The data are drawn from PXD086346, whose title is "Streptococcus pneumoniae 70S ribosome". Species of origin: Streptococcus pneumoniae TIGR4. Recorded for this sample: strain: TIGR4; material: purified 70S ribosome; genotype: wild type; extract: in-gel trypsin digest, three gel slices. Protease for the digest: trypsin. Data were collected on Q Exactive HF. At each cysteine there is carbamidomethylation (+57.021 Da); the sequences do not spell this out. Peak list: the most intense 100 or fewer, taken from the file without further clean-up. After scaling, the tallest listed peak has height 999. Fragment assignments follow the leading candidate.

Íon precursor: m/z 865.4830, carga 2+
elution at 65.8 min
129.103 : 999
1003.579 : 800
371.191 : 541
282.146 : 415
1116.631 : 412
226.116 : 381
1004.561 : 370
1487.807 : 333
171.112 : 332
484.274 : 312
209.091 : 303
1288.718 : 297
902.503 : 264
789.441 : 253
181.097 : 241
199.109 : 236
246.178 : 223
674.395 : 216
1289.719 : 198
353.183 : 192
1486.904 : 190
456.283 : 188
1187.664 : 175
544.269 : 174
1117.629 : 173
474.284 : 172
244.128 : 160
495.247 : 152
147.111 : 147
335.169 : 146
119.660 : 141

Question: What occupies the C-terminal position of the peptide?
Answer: Lysine (K).

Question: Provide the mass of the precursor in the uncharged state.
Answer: 1728.951 Da. Working: subtract the proton mass 1.00728 from the m/z, then multiply by 2.

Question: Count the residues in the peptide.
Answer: A total of 16 residues.

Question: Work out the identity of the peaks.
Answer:
147.111  y1
226.116  b2-H2O
244.128  b2
246.178  y2
371.191  internal PTTA
456.283  y4-H2O
474.284  y4
484.274  internal PTTAI
674.395  y6
789.441  y7
902.503  y8
1003.579  y9
1116.631  y10
1117.629  y10 iso1
1187.664  y11
1288.718  y12
1289.719  y12 iso1

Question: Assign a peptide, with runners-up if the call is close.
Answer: DKPTTAITIDSIEVVK, probability 0.99